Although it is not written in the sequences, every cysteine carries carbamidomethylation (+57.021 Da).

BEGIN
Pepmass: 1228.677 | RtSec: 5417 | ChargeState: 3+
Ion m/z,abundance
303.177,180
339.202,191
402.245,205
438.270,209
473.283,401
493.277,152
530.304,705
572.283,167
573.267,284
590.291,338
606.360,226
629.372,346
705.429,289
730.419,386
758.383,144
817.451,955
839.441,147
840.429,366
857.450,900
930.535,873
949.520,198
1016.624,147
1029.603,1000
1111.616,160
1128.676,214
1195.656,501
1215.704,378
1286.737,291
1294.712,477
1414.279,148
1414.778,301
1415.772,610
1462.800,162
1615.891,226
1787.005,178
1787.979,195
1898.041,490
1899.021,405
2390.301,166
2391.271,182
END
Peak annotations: 303.177: y2 +QR | 402.245: y3 +V | 473.283: y4 +A | 530.304: y5 +G | 629.372: y6 +V | 730.419: y7 +T | 817.451: y8 +S | 930.535: y9 +L | 1029.603: y10 +V | 1128.676: y11 +V | 1215.704: y12 +S | 1286.737: y13 +A | 1415.772: y14 +E | 1615.891: y16 +SI | 1898.041: y19 +PGQ | 949.520: y19^2 | 1111.616: y22^2 +PLN | 2390.301: y24 +PA | 1414.279: y28^2 | 590.291: b6 | 758.383: b8 +PA | 857.450: b9 +V | 1294.712: b13 | 1462.800: b15 +PA | 572.283: b6-H2O | 573.267: b6-NH3 | 839.441: b9-H2O | 840.429: b9-NH3 | 339.202: internal PLQ | 438.270: internal VPLQ | 493.277: internal PAPLN | 606.360: internal PAVPLQ | 1414.778: y28^2 13C
Putative IDs:
  NSFGLAPAVPLQVPAPLNPGQSIEASVVLSTVGAVQR [confident]
Modifications: none
Formula: C165H271N45O50
Matched intensity: 86%
Bonds covered: 20 of 36
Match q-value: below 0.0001
Precursor neutral mass: 3683.009 Da

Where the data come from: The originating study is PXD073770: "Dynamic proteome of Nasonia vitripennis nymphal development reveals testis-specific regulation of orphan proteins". The sample was sourced from Nasonia vitripennis. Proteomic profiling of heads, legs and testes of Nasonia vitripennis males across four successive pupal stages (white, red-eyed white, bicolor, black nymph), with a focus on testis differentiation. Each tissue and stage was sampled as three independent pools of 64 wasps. The peptides come from proteins digested with trypsin. The instrument in this experiment was Q Exactive HF.